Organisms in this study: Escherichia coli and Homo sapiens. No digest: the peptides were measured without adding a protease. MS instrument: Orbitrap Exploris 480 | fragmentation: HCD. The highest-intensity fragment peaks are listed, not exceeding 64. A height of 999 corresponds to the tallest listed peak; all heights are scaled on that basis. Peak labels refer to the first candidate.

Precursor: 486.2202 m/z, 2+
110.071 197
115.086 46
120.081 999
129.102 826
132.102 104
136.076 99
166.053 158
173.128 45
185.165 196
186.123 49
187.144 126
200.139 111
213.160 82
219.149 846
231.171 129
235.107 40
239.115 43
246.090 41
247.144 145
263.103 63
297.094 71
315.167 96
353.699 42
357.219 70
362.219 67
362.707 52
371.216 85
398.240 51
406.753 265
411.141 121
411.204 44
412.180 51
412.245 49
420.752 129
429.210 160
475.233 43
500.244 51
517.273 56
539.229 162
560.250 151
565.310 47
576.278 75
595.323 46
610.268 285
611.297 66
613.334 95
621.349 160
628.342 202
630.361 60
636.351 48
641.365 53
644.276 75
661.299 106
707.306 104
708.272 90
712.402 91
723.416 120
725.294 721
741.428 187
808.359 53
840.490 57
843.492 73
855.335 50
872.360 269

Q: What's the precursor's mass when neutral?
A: 970.426 Da [(m/z − 1.00728) × 2].

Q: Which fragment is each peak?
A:
120.081 F immonium
219.149 a2
725.294 y6
610.268 y5
872.360 y7
539.229 y4
429.210 int. DAKN
166.053 y1
247.144 b2
661.299 y6-CH4SO
315.167 int. DAK
708.272 y6-NH3
297.094 y2
263.103 int. FD
855.335 y7-NH3
475.233 y4-CH4SO
246.090 int. NM
235.107 int. FD-CO

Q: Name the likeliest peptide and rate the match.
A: VFDAKNMM[Oxidation] 98%
Probably mixed in: KAENGKLVI [z=2] - y1 132.102, b2 200.139, y2 231.171, b5 500.244, b6 628.342, b7 741.428, b8 840.490, y8 843.492